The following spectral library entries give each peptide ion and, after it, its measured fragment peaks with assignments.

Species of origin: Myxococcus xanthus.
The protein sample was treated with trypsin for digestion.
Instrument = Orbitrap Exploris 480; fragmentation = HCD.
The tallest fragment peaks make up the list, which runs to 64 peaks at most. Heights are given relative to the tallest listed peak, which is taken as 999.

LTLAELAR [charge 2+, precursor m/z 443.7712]
- (260.196,58)
- (262.119,35)
- (286.176,18) = internal-TLA
- (310.213,116) = b3-H2O
- (314.170,46) = internal-LAE
- (332.124,11)
- (336.706,38) = y6^2
- (342.213,16) = y3-NH3
- (343.161,12)
- (359.240,114) = y3
- (360.121,10)
- (363.732,11)
- (377.146,47)
- (384.235,11)
- (420.277,21)
- (427.194,10)
- (434.768,19) = p-H2O^2
- (456.322,12)
- (470.274,13) = y4-H2O
- (481.326,10)
- (485.292,10)
- (488.283,275) = y4
- (493.810,43)
- (494.797,10)
- (498.805,15)
- (542.311,21)
- (542.819,10)
- (550.832,55)
- (551.806,29)
- (556.322,11)
- (559.319,713) = y5
- (580.356,12)
- (591.326,24)
- (595.367,84)
- (599.337,12)
- (599.831,42)
- (603.329,15)
- (608.345,94)
- (612.419,22)
- (655.386,18)
- (672.404,999) = y6
- (708.452,47)
- (709.441,37)
- (726.307,11)
- (726.462,154)
- (728.453,16)
- (729.430,14)
- (755.440,29) = y7-H2O
- (760.372,13)
- (773.451,391) = y7
- (773.635,10)
- (783.438,87)
- (786.418,13)
- (822.529,11)
- (824.432,11)
- (839.543,133)
- (849.531,12)
- (855.510,15)
Match confidence: almost certain, 99%